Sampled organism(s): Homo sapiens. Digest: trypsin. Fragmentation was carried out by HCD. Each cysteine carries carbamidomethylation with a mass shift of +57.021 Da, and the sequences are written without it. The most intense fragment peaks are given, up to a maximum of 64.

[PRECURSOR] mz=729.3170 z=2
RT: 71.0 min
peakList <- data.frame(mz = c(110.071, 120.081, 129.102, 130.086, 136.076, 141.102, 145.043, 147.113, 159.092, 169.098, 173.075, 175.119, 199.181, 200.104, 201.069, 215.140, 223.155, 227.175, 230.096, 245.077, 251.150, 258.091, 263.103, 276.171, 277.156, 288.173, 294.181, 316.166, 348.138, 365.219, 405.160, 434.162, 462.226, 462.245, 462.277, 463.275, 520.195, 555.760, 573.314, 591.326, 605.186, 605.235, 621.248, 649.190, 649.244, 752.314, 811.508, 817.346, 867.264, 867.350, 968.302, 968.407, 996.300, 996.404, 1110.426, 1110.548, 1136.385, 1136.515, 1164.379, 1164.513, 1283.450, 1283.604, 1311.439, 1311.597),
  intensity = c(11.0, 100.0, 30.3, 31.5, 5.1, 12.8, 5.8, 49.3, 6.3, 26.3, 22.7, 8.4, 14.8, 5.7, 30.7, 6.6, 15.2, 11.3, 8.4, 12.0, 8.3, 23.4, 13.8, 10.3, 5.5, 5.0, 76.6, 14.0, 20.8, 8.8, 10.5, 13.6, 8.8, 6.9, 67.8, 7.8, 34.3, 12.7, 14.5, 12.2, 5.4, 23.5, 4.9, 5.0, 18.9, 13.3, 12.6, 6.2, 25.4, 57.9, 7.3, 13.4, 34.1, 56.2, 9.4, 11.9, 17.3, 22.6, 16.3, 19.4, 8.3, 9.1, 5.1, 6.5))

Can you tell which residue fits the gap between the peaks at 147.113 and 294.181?
The gap is 147.068, which matches phenylalanine (F), residue mass 147.068.

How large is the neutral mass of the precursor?
1456.619 Da. Working: subtract the proton mass 1.00728 from the m/z, then multiply by 2.

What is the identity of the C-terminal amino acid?
K, lysine.

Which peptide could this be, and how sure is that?
[+42.0106]-SAFPCFDEPAFK
Conf.: probable

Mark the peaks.
| m/z | ion |
|---|---|
| 147.11 | y1 |
| 294.18 | y2 |
| 365.22 | y3 |
| 462.28 | y4 |
| 555.76 | y9(2+) |
| 605.24 | b5 |
| 752.31 | b6 |
| 867.35 | b7 |
| 129.10 | y1-H2O |
| 130.09 | y1-NH3 |
| 276.17 | y2-H2O |
| 277.16 | y2-NH3 |
| 573.31 | y5-H2O |
| 996.40 | y8-NH3 |
| 1311.60 | y11-NH3 |
| 141.10 | internal PA-CO |
| 169.10 | internal PA |
| 230.10 | internal PC-CO |
| 245.08 | internal DE |
| 258.09 | internal PC |
| 263.10 | internal FD |
| 316.17 | internal AFP |
| 405.16 | internal FPC |
| 120.08 | Imm-F |

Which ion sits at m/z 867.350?
m/z: 867.350 | Ion: b7 | Description: the first 7 residues (SAFPCFD), charge 1+

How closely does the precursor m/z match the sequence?
Theoretical m/z = 729.3239, thus error = -9.5 ppm.